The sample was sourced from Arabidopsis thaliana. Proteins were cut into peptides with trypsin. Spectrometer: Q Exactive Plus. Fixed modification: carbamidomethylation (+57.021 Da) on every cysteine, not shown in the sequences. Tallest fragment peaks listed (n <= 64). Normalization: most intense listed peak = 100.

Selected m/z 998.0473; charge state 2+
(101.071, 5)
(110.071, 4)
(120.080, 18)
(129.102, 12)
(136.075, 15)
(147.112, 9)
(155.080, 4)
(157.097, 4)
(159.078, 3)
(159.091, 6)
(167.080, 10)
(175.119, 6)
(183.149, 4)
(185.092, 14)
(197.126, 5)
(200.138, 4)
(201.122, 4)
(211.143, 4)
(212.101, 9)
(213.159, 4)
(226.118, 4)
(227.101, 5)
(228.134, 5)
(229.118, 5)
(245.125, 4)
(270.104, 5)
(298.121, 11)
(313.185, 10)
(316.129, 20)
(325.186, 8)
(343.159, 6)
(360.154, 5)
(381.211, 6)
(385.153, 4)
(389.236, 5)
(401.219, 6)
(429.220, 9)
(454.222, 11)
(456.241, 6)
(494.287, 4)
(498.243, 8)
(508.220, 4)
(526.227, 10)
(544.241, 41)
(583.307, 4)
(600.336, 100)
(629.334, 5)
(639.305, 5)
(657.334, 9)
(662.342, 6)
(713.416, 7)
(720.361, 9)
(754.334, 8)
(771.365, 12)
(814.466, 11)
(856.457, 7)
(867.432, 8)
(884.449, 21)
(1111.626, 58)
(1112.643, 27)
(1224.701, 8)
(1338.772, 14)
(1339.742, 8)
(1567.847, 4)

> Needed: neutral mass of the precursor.
Taking the proton mass 1.00728 off the m/z and then multiplying by 2 gives 1994.080 Da.

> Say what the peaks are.
147.112 -> y1 | 389.236 -> y3 | 600.336 -> y5 | 713.416 -> y6 | 814.466 -> y7 | 1111.626 -> y10 | 1224.701 -> y11 | 1338.772 -> y12 | 185.092 -> b2 | 316.129 -> b3 | 429.220 -> b4 | 544.241 -> b5 | 657.334 -> b6 | 771.365 -> b7 | 884.449 -> b8 | 129.102 -> y1-H2O | 583.307 -> y5-NH3 | 167.080 -> b2-H2O | 298.121 -> b3-H2O | 526.227 -> b5-H2O | 639.305 -> b6-H2O | 754.334 -> b7-NH3 | 867.432 -> b8-NH3 | 157.097 -> a2 | 401.219 -> a4 | 856.457 -> a8 | 183.149 -> internal-LP-CO | 200.138 -> internal-IN-CO | 201.122 -> internal-SI | 211.143 -> internal-LP | 212.101 -> internal-PN | 228.134 -> internal-IN | 229.118 -> internal-LD | 325.186 -> internal-NLP | 343.159 -> internal-DIN | 360.154 -> internal-MLD | 456.241 -> internal-LDIN

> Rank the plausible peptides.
{"PSMLDINLPSITIPNLEK": 0.99}

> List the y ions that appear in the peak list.
y1, y3, y5, y6, y7, y10, y11 and y12.

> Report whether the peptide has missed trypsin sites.
It has none.